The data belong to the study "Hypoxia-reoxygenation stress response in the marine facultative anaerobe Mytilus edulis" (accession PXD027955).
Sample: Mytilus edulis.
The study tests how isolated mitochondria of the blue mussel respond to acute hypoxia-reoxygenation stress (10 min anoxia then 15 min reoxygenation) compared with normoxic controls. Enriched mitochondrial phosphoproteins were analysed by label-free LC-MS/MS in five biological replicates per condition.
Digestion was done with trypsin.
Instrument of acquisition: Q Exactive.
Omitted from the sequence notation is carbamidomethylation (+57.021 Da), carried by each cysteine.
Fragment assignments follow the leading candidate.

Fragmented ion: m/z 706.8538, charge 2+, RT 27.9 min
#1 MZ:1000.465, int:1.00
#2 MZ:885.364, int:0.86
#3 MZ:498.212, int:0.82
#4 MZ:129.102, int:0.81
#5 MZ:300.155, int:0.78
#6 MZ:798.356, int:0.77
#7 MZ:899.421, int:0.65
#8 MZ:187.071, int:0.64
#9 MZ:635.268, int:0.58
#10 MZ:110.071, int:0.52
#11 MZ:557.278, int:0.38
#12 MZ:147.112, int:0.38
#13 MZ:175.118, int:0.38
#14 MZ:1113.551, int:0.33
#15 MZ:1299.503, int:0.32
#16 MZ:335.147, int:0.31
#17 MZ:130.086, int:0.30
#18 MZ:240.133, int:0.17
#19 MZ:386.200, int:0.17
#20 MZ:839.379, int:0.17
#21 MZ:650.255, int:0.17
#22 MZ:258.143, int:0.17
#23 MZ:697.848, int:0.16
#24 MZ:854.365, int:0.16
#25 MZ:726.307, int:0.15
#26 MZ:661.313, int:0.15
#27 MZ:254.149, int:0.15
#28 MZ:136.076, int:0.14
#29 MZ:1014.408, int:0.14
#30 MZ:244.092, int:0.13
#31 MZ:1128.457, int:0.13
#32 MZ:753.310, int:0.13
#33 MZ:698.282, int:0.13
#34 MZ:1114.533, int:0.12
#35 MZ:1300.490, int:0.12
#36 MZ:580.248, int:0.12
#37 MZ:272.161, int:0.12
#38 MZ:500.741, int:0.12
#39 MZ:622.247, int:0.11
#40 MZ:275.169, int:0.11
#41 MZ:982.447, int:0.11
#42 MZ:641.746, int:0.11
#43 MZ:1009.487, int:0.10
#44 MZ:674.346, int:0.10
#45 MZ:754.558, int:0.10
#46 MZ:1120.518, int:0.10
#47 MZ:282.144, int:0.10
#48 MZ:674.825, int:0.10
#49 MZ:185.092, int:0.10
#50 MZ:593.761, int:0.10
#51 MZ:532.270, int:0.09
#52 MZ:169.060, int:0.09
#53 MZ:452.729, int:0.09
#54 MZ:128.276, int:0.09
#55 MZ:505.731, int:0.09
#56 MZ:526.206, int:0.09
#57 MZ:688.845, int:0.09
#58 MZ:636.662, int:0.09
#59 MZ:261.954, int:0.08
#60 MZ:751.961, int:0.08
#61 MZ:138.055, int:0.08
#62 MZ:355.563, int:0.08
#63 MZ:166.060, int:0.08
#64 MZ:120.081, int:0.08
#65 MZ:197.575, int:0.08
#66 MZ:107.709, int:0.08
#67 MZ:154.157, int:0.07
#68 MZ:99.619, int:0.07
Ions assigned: 147.112 = y1 | 275.169 = y2 | 532.270 = y4 | 661.313 = y5 | 899.421 = y7 | 1000.465 = y8 | 500.741 = y8(2+) | 1113.551 = y9 | 557.278 = y9(2+) | 187.071 = b2 | 300.155 = b3 | 1009.487 = b9 | 129.102 = y1-H2O | 130.086 = y1-NH3 | 258.143 = y2-NH3 | 386.200 = y3-H2O | 982.447 = y8-H2O | 169.060 = b2-H2O | 282.144 = b3-H2O | 1120.518 = b10-H2O | 272.161 = a3 | 697.848 = parent-H2O(2+) | 110.071 = immonium H
Ranked matches:
  EGIITTHEQEQK | secure
Mods: none; Molecular formula: C59H97N17O23; Calculated monoisotopic mass: 1411.6943 Da; Mass error: -0.9 ppm; Explained intensity: 47%; Bonds covered: 9 of 11; Protein's organism: Mytilus edulis; Order taken from the database: E1-G2, T6-H7